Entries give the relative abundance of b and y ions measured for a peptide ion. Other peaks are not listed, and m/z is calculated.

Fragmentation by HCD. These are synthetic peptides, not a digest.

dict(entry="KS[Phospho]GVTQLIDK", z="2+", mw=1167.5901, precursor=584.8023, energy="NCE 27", mass=np.array([147.113, 262.140, 296.101, 375.224, 452.190, 488.308, 616.366, 681.297, 717.414, 794.381, 816.483, 873.504, 907.465, 1022.492, 1040.502]), y=np.array([41.1, 100.0, 21.9, 31.5, 8.2, 20.6, 8.2, 11.0, 41.1, 24.7, 9.6, 58.9, 30.1, 21.9, 38.4]), assignment=["y1", "y2", "b2", "y3", "b4", "y4", "y5", "b6", "y6", "b7", "y7", "y8", "b8", "b9", "y9"])

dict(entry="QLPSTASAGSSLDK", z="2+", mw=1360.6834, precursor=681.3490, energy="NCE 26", mass=np.array([147.113, 242.150, 262.140, 339.203, 462.256, 549.288, 560.778, 606.309, 617.320, 677.346, 764.378, 835.416, 936.463, 1023.495, 1120.548]), y=np.array([2.0, 28.0, 2.0, 1.0, 1.0, 1.0, 89.0, 7.0, 3.0, 5.0, 18.0, 14.0, 9.0, 8.0, 100.0]), assignment=["y1", "b2", "y2", "b3", "y4", "y5", "y12(2+)", "y6", "y13(2+)", "y7", "y8", "y9", "y10", "y11", "y12"])

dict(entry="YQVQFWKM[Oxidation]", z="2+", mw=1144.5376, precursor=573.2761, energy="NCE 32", mass=np.array([166.053, 292.129, 294.148, 391.198, 480.228, 519.256, 627.296, 666.325, 755.354, 854.423, 982.482]), y=np.array([34.2, 100.0, 55.7, 12.7, 32.9, 3.8, 30.4, 2.5, 17.7, 45.6, 3.8]), assignment=["y1", "b2", "y2", "b3", "y3", "b4", "y4", "b5", "y5", "y6", "y7"])

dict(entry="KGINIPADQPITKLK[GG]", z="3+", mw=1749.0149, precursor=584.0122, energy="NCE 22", mass=np.array([261.156, 312.197, 347.716, 374.240, 405.229, 407.263, 413.251, 469.259, 471.293, 502.335, 517.785, 526.335, 528.806, 574.327, 603.382, 612.851, 624.851, 694.425, 716.466, 745.440, 809.452, 811.467, 813.519, 937.510]), y=np.array([5.0, 5.0, 2.0, 4.0, 17.0, 100.0, 2.0, 16.0, 3.0, 6.0, 12.0, 47.0, 1.0, 4.0, 41.0, 8.0, 3.0, 22.0, 15.0, 4.0, 28.0, 1.0, 85.0, 60.0]), assignment=["y1", "b6(2+)", "b7(2+)", "y2", "b8(2+)", "y6(2+)", "b4", "b9(2+)", "y7(2+)", "y3", "b10(2+)", "b5", "y8(2+)", "b11(2+)", "y4", "y10(2+)", "b12(2+)", "b7", "y5", "b14(2+)", "b8", "y14(2+)", "y6", "b9"])

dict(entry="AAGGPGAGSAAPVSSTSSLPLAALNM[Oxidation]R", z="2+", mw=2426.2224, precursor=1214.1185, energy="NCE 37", mass=np.array([143.081, 175.119, 200.103, 257.124, 322.154, 354.177, 411.199, 436.197, 482.236, 539.257, 549.281, 620.318, 626.289, 691.356, 697.326, 768.363, 804.440, 901.492, 964.485, 1014.576, 1101.609, 1188.641, 1289.688, 1376.720, 1463.752, 1659.873, 1801.948]), y=np.array([9.1, 38.6, 6.8, 18.2, 22.7, 27.3, 100.0, 29.5, 56.8, 18.2, 25.0, 34.1, 36.4, 25.0, 31.8, 22.7, 6.8, 84.1, 2.3, 9.1, 6.8, 11.4, 4.5, 9.1, 13.6, 34.1, 2.3]), assignment=["b2", "y1", "b3", "b4", "y2", "b5", "b6", "y3", "b7", "b8", "y4", "y5", "b9", "y6", "b10", "b11", "y7", "y8", "b13", "y9", "y10", "y11", "y12", "y13", "y14", "y16", "y18"])